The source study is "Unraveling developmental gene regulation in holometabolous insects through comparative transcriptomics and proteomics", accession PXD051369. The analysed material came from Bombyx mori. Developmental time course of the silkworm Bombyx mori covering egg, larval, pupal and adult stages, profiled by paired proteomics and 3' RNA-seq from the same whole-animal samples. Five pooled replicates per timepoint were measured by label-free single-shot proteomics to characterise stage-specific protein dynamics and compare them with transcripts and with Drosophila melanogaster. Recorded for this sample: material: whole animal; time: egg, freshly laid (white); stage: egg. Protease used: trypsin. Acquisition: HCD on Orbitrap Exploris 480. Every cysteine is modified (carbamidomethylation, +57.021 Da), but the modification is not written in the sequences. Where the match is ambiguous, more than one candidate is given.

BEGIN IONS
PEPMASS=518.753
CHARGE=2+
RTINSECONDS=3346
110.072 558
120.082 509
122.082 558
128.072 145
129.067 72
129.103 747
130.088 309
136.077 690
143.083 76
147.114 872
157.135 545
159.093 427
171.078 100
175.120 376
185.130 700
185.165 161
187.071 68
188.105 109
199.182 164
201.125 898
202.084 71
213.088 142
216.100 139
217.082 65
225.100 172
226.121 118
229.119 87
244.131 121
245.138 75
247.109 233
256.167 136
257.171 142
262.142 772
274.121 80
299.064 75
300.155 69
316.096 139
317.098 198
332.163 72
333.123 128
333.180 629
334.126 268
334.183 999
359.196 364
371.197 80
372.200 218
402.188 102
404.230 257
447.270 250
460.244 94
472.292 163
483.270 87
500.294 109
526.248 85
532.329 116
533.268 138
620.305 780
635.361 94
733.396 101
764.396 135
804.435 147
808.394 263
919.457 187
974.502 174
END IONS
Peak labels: y1 +K 147.114, y2 +D 262.142, y3 +P 359.196, y4 +T 460.244, y7 +SNF 808.394, b2 +DI 229.119, y1-H2O 129.103, y1-NH3 130.088, y2-H2O 244.131, a2 201.125, imm(F) 120.082
Top hit: DISNFTPDK
Conf.: 99%
Chemical formula: C45H69N11O17 | Calculated mass: 1035.4873 Da | Share of listed intensity explained: 30% | Precursor neutral mass: 1035.491 Da